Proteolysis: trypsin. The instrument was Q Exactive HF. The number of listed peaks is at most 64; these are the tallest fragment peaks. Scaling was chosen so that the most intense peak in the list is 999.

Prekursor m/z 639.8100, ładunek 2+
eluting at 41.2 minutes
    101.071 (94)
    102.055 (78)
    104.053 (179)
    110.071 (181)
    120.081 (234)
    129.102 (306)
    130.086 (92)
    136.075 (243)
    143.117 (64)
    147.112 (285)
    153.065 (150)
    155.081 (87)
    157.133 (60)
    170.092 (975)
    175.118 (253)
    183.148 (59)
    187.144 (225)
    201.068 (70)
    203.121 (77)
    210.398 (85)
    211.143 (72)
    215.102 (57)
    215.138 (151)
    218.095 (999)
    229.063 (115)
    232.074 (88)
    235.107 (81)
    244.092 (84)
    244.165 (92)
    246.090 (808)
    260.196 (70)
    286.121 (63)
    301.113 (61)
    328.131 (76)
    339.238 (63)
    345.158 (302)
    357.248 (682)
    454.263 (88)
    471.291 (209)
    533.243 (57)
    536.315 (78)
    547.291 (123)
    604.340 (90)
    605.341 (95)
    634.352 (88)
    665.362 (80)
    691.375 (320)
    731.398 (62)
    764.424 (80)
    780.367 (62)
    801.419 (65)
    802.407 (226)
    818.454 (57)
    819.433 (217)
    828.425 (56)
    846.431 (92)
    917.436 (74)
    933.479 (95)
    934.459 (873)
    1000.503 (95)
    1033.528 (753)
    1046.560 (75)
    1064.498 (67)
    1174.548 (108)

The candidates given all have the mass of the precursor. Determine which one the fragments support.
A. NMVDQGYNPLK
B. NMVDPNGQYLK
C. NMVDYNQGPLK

The answer is A.

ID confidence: almost certain
Fragment matches: 147.11 is y(1) | 260.20 is y(2) | 357.25 is y(3) | 471.29 is y(4) | 634.35 is y(5) | 691.38 is y(6) | 819.43 is y(7) | 934.46 is y(8) | 1033.53 is y(9) | 246.09 is b(2) | 345.16 is b(3) | 129.10 is y(1)-H2O | 130.09 is y(1)-NH3 | 339.24 is y(3)-H2O | 454.26 is y(4)-NH3 | 802.41 is y(7)-NH3 | 917.44 is y(8)-NH3 | 229.06 is b(2)-NH3 | 328.13 is b(3)-NH3 | 218.10 is a(2) | 183.15 is int. PL-CO | 211.14 is int. PL | 215.10 is int. VD | 244.09 is int. DQ | 301.11 is int. DQG | 101.07 is Imm-Q | 104.05 is Imm-M | 136.08 is Imm-Y